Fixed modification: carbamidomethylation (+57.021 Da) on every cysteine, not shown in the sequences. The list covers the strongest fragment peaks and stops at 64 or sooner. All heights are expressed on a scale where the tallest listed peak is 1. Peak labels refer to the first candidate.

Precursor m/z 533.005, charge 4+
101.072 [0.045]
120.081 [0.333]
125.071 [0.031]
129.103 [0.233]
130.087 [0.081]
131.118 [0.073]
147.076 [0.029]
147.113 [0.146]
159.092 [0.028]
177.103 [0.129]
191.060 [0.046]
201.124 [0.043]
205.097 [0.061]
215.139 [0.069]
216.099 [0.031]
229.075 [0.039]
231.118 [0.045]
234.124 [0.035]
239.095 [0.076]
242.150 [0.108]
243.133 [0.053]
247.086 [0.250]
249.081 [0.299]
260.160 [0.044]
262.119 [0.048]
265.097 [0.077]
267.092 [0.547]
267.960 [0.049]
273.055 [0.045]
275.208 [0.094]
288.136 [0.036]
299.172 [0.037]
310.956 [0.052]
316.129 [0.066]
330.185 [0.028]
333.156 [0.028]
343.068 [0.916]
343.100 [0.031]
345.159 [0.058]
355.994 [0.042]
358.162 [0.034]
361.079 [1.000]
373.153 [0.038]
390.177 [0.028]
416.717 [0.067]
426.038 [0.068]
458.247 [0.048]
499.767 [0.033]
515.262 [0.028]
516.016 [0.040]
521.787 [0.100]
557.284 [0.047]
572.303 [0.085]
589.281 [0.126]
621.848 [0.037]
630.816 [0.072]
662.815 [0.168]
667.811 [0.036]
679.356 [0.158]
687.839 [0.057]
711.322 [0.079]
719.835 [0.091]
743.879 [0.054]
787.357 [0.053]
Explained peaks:
y1 +K 147.113
y2 +K 275.208
y7²⁺ 458.247
y9²⁺ +DM[+15.9949] 589.281
y10²⁺ +F 662.815
y11²⁺ +N 719.835
b2 +IQ 242.150
b3 +G 299.172
y1-H2O 129.103
y1-NH3 130.087
y9-CH4SO²⁺ 557.284
y10-CH4SO²⁺ 630.816
y11-CH4SO²⁺ 687.839
y11-NH3²⁺ 711.322
imm(Q) 101.072
imm(F) 120.081
Sequences that fit:
* IQGFGSTNFDM[+15.9949]PREEEKK - fairly confident
PTMs: oxidation on M11 | Elemental formula: C91H141N25O32S | Calculated mass: 2127.9895 Da | Share of listed intensity explained: 25% | Bonds covered: 8 of 17 | Measured neutral mass: 2127.991 Da | Order taken from the database: I1-Q2, F4-T7, D10-M11, P12-E16

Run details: The biological material was derived from Marchantia polymorpha. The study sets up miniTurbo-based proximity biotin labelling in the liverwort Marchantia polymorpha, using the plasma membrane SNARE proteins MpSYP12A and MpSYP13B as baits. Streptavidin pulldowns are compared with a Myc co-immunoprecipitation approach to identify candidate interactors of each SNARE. Proteins were digested with trypsin. Acquired on Q Exactive with HCD.